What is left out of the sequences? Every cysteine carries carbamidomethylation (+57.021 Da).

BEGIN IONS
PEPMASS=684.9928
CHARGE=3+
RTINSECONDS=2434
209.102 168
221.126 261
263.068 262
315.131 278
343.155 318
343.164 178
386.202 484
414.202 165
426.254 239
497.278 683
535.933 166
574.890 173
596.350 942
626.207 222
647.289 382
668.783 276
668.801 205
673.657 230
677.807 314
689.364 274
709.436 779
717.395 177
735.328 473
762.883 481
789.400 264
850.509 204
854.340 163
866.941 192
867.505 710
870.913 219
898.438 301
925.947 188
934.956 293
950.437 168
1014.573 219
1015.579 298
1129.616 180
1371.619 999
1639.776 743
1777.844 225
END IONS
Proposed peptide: ADAGVDM(ox)TFDFGTLVAHAAK [99%]
Mods: oxidation on M7; Precursor mass error: -2.8 ppm; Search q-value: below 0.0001; Source protein: Fumarylacetoacetase superfamily protein (CCNA_02614, A0A0H3CB03); Neutral mass: 2051.957 Da; Residues whose order the peaks leave open: A1-A3, T8-F9, G12-T13, H17-K20
Marked peaks: [(209.102, "int. AH"), (263.068, "int. DM(ox)"), (315.131, "b4"), (343.164, "int. DAGV"), (386.202, "a5"), (414.202, "b5"), (426.254, "y4"), (497.278, "y5"), (596.350, "y6"), (689.364, "y13^2"), (709.436, "y7"), (762.883, "y14^2"), (867.505, "y9"), (898.438, "y17^2"), (1014.573, "y10"), (1129.616, "y11"), (1639.776, "y15"), (1777.844, "y17-H2O")]

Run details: Source organism: Caulobacter vibrioides NA1000. Sample conditions: strain: NA1000; material: whole cells. Proteins were digested with trypsin. The experiment used timsTOF Pro as its mass spectrometer.